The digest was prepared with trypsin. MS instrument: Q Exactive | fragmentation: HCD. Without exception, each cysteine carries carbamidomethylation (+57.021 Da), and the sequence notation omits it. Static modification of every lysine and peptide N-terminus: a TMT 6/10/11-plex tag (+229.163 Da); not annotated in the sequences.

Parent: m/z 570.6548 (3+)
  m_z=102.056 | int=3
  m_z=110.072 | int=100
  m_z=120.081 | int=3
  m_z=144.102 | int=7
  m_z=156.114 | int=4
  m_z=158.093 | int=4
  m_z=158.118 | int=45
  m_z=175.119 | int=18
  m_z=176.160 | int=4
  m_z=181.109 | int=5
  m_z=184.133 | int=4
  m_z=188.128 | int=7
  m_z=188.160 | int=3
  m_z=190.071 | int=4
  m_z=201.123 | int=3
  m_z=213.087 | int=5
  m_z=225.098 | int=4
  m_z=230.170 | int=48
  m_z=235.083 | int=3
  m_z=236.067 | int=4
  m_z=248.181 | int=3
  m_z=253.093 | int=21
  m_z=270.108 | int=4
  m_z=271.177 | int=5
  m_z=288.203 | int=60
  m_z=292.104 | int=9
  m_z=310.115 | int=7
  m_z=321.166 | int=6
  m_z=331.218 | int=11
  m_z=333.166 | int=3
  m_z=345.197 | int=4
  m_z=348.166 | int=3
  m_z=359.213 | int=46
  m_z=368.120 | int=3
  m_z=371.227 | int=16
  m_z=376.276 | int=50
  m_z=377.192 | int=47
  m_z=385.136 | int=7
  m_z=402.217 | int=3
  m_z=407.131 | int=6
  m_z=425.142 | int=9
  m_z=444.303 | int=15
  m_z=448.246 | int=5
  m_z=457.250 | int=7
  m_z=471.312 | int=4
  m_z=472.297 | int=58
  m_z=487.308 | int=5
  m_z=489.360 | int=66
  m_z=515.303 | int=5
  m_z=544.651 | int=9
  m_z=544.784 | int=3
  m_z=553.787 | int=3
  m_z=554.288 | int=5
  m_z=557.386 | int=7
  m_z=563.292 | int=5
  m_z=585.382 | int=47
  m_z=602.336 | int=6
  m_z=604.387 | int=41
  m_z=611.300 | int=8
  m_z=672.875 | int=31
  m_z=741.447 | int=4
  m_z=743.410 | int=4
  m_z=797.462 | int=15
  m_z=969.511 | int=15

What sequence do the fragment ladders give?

The precursor at m/z 570.6548, charge 3+, has a neutral mass of 1708.943 Da.

y series | from C-terminus | start H2O + H+ (19.018):
y1 376.276: +357.258 = K(+229.16)
y2 489.360: +113.084 = L/I
y3 604.387: +115.027 = D
y4 741.447: +137.060 = H
From the last y ion up to MH+: 968.50 = a gap of unknown composition

b series, reading in from the N-terminus, initial value a proton (1.007):
b1 359.213: +358.206 = E with the terminal +229.16
b2 472.297: +113.084 = L/I
b3 585.382: +113.085 = L/I
b5 797.462: +212.080 = maybe D + P; order not shown
b7 969.511: +172.049 = maybe D + G; order not shown

Result: ELL[gap 212.080][gap 172.049]HDLK, incomplete where a mass is shown. Read L as L or I.

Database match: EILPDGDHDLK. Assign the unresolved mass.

PD weighs 212.080, for the gap of 212.080.
GD weighs 172.048, for the gap of 172.049.
Whole peptide: calculated 1708.940 Da, measured 1708.943.

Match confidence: 0.99
What each peak is:
* 102.056 = imm(E)
* 110.072 = imm(H)
* 213.087 = PD internal
* 225.098 = DH-CO internal
* 230.170 = whole tag
* 253.093 = DH internal
* 270.108 = PDG internal
* 310.115 = GDH internal
* 331.218 = a(1)
* 359.213 = b(1)
* 368.120 = DHD internal
* 371.227 = y(4)++
* 376.276 = y(1)
* 385.136 = PDGD internal
* 425.142 = DGDH internal
* 444.303 = a(2)
* 448.246 = y(6)-H2O++
* 457.250 = y(6)++
* 472.297 = b(2)
* 489.360 = y(2)
* 544.784 = b(8)-H2O++
* 553.787 = b(8)++
* 554.288 = y(8)-H2O++
* 557.386 = a(3)
* 563.292 = y(8)++
* 585.382 = b(3)
* 604.387 = y(3)
* 611.300 = b(9)++
* 741.447 = y(4)
* 797.462 = b(5)
* 969.511 = b(7)